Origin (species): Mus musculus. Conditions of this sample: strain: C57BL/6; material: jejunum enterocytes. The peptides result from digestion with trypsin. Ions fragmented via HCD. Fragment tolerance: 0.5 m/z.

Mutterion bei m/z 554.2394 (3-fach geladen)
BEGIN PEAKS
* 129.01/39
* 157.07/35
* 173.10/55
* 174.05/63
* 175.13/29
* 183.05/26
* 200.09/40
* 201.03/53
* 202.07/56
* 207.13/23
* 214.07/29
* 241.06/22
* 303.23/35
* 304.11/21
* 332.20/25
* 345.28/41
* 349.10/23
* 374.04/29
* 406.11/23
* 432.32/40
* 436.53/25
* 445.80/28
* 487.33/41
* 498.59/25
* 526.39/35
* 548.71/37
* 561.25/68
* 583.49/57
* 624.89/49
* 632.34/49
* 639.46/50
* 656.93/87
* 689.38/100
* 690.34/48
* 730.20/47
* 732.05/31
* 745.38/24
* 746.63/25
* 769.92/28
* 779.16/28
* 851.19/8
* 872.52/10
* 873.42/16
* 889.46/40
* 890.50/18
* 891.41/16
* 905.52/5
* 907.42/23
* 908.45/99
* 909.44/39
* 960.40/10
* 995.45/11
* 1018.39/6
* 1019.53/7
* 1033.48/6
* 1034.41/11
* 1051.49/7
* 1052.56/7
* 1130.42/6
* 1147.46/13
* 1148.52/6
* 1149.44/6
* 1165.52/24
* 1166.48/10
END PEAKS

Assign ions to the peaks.
303.23 y2+, 432.32 y3+, 561.25 y4+, 632.34 y5+, 689.38 y6+, 907.42 y7+, 1051.49 y9+, 526.39 y9++, 1165.52 y10+, 583.49 y10++, 656.93 y11++, 730.20 y12++, 202.07 b2+, 349.10 b3+, 129.01 y1-H2O+, 1033.48 y9-H2O+, 174.05 a2+, 332.20 y8+++ or b3-NH3+, 690.34 y6+ M+1, 1166.48 y10+ M+1

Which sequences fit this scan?
1) NSFM(+15.99)NGSW(+31.99)GAEERK (90%)

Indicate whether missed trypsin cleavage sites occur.
Cleavage did not occur after R13; the total is 1.

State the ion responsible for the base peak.
m/z 689.38: y6+, the last 6 residues (GAEERK), charge 1+.

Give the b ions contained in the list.
b2 and b3.